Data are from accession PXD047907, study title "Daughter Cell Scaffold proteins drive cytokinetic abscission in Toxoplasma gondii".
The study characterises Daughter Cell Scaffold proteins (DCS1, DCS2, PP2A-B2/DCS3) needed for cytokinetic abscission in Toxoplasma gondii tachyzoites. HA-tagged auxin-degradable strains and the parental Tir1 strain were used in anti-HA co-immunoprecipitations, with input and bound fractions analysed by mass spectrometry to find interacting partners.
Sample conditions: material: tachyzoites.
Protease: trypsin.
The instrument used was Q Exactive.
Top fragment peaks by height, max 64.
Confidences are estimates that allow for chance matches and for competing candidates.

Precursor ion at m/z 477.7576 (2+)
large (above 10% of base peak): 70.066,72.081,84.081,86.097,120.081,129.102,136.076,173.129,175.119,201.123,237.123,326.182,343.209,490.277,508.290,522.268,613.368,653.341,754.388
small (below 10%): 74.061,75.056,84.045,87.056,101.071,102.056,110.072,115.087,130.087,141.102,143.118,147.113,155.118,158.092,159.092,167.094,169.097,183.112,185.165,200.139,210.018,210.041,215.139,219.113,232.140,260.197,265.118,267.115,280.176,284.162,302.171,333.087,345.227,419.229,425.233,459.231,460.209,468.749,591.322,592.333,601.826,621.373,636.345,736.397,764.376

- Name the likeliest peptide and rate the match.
  SLTYFPAR (confidence 0.99)

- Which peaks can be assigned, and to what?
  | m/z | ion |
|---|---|
| 70.07 | P immonium |
| 74.06 | T immonium |
| 86.10 | L/I immonium |
| 120.08 | F immonium |
| 136.08 | Y immonium |
| 141.10 | internal PA-CO |
| 158.09 | y1-NH3 |
| 169.10 | internal PA |
| 173.13 | a2 |
| 175.12 | y1 |
| 183.11 | b2-H2O |
| 201.12 | b2 |
| 215.14 | internal LT |
| 237.12 | internal TY-CO |
| 265.12 | internal TY |
| 284.16 | b3-H2O |
| 302.17 | b3 |
| 326.18 | y3-NH3 |
| 343.21 | y3 |
| 425.23 | y7-H2O++ |
| 468.75 | parent-H2O++ |
| 490.28 | y4 |
| 653.34 | y5 |
| 754.39 | y6 |